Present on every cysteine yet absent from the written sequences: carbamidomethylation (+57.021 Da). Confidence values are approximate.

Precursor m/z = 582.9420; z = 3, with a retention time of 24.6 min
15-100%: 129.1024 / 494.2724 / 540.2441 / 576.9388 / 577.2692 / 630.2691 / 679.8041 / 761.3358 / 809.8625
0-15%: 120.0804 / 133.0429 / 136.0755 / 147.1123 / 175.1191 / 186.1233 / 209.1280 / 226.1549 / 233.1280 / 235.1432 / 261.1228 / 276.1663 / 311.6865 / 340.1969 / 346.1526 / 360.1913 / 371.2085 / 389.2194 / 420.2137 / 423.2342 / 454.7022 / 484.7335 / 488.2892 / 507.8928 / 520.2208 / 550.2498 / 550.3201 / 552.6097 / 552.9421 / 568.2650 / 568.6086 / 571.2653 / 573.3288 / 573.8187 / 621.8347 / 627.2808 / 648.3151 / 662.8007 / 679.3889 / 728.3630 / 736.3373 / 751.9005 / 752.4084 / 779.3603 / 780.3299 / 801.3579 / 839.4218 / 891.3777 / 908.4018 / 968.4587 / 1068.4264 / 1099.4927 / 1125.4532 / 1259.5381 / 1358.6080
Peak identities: 175.12 y1 | 276.17 y2 | 423.23 y3 | 494.27 y4 | 311.69 y5++ | 679.39 y6 | 340.20 y6++ | 839.42 y7 | 420.21 y7++ | 968.46 y8 | 484.73 y8++ | 1099.49 y9 | 550.25 y9++ | 1259.54 y10 | 630.27 y10++ | 1358.61 y11 | 679.80 y11++ | 761.34 y12++ | 507.89 y12+++ | 809.86 y13++ | 540.24 y13+++ | 226.15 b2 | 389.22 b3 | 488.29 b4 | 648.32 b5 | 779.36 b6 | 908.40 b7 | 454.70 b7++ | 1068.43 b8 | 1125.45 b9 | 627.28 b10++ | 662.80 b11++ | 736.34 b12++ | 801.36 y13-NH3++ | 209.13 b2-NH3 | 371.21 b3-H2O | 891.38 b7-NH3 | 576.94 precursor-H2O+++ | 577.27 precursor-NH3+++ | 186.12 internal GK | 233.13 internal PY-CO | 261.12 internal PY | 346.15 internal CGK | 360.19 internal PYV | 520.22 internal PYVC | 120.08 imm. F | 133.04 imm. C(cam) | 136.08 imm. Y
Sequence: KPYVCMECGKAFTR
Confidence: almost certain
Modifications: only the fixed ones | Molecular formula: C75H119N21O21S3 | Monoisotopic mass: 1745.8052 Da | Mass error: -0.6 ppm | Backbone bonds with an ion: 13 of 13 | Measured neutral mass: 1745.804 Da

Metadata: The sample: run type: standard. The peptide ions were fragmented by HCD. Source: synthetic peptides.